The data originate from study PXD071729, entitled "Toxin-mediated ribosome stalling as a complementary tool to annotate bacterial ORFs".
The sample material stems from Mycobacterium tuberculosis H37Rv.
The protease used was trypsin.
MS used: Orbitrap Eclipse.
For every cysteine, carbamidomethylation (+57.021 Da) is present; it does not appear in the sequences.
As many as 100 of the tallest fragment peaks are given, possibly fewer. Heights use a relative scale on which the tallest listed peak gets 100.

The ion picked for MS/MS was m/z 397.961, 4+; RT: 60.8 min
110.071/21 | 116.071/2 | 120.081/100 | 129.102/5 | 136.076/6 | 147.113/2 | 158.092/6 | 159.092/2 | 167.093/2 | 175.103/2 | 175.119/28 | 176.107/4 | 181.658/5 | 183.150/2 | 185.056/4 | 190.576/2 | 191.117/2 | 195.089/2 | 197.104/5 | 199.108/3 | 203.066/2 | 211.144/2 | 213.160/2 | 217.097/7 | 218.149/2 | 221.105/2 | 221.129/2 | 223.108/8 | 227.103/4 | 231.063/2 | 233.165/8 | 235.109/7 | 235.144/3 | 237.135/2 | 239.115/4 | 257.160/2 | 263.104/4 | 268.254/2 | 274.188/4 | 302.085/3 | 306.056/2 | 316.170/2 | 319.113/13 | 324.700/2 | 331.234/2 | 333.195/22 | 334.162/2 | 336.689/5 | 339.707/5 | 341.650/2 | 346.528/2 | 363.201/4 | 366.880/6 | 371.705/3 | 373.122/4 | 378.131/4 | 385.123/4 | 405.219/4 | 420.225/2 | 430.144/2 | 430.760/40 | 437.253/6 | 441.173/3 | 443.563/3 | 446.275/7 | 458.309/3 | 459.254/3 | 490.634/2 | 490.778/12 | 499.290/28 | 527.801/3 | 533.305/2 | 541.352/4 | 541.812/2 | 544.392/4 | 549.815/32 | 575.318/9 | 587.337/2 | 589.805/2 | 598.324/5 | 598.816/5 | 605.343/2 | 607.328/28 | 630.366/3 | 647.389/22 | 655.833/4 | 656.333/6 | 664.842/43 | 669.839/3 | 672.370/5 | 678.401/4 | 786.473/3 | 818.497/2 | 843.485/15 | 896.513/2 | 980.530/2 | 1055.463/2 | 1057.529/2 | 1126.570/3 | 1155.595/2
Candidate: LFDDTHGRPIYVR 0.99
Theoretical neutral mass: 1587.8158 Da | Matched intensity: 71% | Bonds covered: 9 of 12 | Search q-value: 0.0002 | Protein match: DNA topoisomerase 1 (topA, P9WG49) | Species: Mycobacterium tuberculosis | Residues the ladder does not order: L1-F2, G7-R8, P9-I10
Assignments: 175.119 y1 +R; 274.188 y2 +V; 437.253 y3 +Y; 647.389 y5 +PI; 430.760 y7(2+) +GR; 499.290 y8(2+) +H; 333.195 y8(3+); 549.815 y9(2+) +T; 366.880 y9(3+); 607.328 y10(2+) +D; 405.219 y10(3+); 664.842 y11(2+) +D; 443.563 y11(3+); 158.092 y1-17; 257.160 y2-17; 420.225 y3-17; 533.305 y4-17; 630.366 y5-17; 843.485 y7-17; 490.778 y8-17(2+); 598.324 y10-18(2+); 598.816 y10-17(2+); 655.833 y11-18(2+); 656.333 y11-17(2+); 233.165 a2; 167.093 HG-28 internal; 183.150 PI-28 internal; 195.089 HG internal; 203.066 DD-28 internal; 211.144 PI internal; 221.105 TH-18 internal; 231.063 DD internal; 235.109 FD-28 internal; 239.115 TH internal; 263.104 FD internal; 378.131 FDD internal; 110.071 H immonium; 120.081 F immonium; 136.076 Y immonium